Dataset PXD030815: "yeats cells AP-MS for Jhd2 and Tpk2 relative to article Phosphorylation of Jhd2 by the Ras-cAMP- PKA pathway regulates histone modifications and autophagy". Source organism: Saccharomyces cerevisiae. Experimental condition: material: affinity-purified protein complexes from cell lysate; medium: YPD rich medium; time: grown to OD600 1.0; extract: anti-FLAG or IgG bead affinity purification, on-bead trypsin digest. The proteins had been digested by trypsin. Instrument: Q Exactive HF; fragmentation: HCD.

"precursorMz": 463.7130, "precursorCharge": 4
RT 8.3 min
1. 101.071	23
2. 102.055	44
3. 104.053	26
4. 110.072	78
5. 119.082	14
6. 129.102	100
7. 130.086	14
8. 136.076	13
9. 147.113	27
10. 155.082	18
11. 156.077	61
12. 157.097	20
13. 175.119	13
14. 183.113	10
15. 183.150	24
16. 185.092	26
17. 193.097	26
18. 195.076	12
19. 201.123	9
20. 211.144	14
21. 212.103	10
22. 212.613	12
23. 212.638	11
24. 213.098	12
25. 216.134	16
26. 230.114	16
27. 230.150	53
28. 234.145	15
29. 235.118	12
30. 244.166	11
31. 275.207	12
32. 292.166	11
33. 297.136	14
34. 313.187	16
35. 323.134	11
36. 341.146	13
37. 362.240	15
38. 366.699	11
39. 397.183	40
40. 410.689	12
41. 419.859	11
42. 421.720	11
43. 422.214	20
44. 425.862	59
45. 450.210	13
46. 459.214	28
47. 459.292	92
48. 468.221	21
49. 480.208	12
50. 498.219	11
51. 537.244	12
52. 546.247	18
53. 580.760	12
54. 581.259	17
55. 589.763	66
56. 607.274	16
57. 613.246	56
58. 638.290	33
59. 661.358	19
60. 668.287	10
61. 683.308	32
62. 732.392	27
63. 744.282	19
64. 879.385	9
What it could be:
#1 EEKEDMETQASDPSKK (confidence 90%)
Calculated monoisotopic mass: 1850.8204 Da
Bond coverage: 6 of 15
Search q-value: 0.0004
Source protein: DNA-directed RNA polymerase III subunit RPC4 (RPC53, P25441)
Protein positions: 323-338
Taxon: Saccharomyces cerevisiae
Residues whose order the peaks leave open: E1-Q9, S11-D12
Peak assignments:
1. 101.071	23 "imm Q"
2. 102.055	44 "a(1)+"
3. 104.053	26 "imm M"
4. 110.072	78 "?"
5. 119.082	14 "?"
6. 129.102	100 "y(1)-H2O+"
7. 130.086	14 "y(1)-NH3+"
8. 136.076	13 "?"
9. 147.113	27 "y(1)+"
10. 155.082	18 "?"
11. 156.077	61 "?"
12. 157.097	20 "?"
13. 175.119	13 "?"
14. 183.113	10 "?"
15. 183.150	24 "?"
16. 185.092	26 "b(3)-H2O++"
17. 193.097	26 "?"
18. 195.076	12 "?"
19. 201.123	9 "?"
20. 211.144	14 "?"
21. 212.103	10 "?"
22. 212.613	12 "?"
23. 212.638	11 "?"
24. 213.098	12 "?"
25. 216.134	16 "?"
26. 230.114	16 "?"
27. 230.150	53 "y(4)++"
28. 234.145	15 "?"
29. 235.118	12 "?"
30. 244.166	11 "?"
31. 275.207	12 "y(2)+"
32. 292.166	11 "?"
33. 297.136	14 "?"
34. 313.187	16 "int. PSK"
35. 323.134	11 "?"
36. 341.146	13 "?"
37. 362.240	15 "y(3)+"
38. 366.699	11 "y(7)++"
39. 397.183	40 "?"
40. 410.689	12 "?"
41. 419.859	11 "?"
42. 421.720	11 "y(8)-H2O++"
43. 422.214	20 "y(8)-NH3++"
44. 425.862	59 "?"
45. 450.210	13 "?"
46. 459.214	28 "p-H2O++++"
47. 459.292	92 "y(4)+"
48. 468.221	21 "?"
49. 480.208	12 "?"
50. 498.219	11 "b(4)-H2O+"
51. 537.244	12 "?"
52. 546.247	18 "?"
53. 580.760	12 "?"
54. 581.259	17 "?"
55. 589.763	66 "?"
56. 607.274	16 "?"
57. 613.246	56 "b(5)-H2O+"
58. 638.290	33 "?"
59. 661.358	19 "y(6)+"
60. 668.287	10 "?"
61. 683.308	32 "?"
62. 732.392	27 "y(7)+"
63. 744.282	19 "b(6)-H2O+"
64. 879.385	9 "?"